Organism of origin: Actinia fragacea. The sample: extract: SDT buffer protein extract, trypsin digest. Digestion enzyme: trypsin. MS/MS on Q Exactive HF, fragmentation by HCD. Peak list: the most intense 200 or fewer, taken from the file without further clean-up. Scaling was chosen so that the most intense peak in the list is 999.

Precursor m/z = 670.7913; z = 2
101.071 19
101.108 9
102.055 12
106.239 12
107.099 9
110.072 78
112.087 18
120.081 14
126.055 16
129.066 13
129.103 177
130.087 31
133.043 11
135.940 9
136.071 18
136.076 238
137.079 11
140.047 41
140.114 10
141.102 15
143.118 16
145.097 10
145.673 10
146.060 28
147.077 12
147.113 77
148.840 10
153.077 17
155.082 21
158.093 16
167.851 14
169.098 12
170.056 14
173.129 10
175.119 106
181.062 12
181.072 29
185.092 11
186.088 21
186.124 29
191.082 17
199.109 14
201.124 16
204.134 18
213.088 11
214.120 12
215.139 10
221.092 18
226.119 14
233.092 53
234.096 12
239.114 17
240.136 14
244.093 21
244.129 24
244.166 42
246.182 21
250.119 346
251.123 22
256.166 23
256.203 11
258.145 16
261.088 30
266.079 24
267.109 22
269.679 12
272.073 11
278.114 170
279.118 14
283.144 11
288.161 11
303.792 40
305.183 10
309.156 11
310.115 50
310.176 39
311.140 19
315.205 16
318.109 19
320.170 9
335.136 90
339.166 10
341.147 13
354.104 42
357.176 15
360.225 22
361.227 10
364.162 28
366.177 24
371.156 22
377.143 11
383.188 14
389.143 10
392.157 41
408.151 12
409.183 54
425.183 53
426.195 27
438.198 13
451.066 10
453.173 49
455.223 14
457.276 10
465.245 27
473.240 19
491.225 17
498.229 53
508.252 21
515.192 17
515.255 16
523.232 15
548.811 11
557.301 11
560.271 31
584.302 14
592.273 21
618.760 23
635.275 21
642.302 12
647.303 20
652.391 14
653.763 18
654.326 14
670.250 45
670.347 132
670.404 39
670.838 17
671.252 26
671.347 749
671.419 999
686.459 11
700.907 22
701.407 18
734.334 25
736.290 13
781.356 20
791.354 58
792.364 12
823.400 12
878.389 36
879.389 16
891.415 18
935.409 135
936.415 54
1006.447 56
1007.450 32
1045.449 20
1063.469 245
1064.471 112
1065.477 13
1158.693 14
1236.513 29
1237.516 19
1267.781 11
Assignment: NYGAGSGSSSYYK
ID confidence: 0.99
Error: -0.0 ppm
Backbone bonds with an ion: 11 of 12
Matched peaks: 101.071 internal GA-28, 101.108 Imm-K, 129.066 internal GA, 129.103 y1-18, 130.087 y1-17, 136.076 Imm-Y, 137.079 Imm-Y 13C, 147.113 y1, 186.088 internal GAG, 221.092 internal YG, 250.119 a2, 251.123 a2 13C, 261.088 b2-17, 278.114 b2, 279.118 b2 13C, 310.176 y2, 318.109 b3-17, 335.136 b3, 389.143 b4-17, 473.240 y3, 523.232 y11-18^2+, 560.271 y4, 647.303 y5, 734.334 y6, 791.354 y7, 792.364 y7 13C, 878.389 y8, 879.389 y8 13C, 935.409 y9, 936.415 y9 13C, 1006.447 y10, 1007.450 y10 13C, 1045.449 y11-18, 1063.469 y11, 1064.471 y11 13C, 1065.477 y11 13C2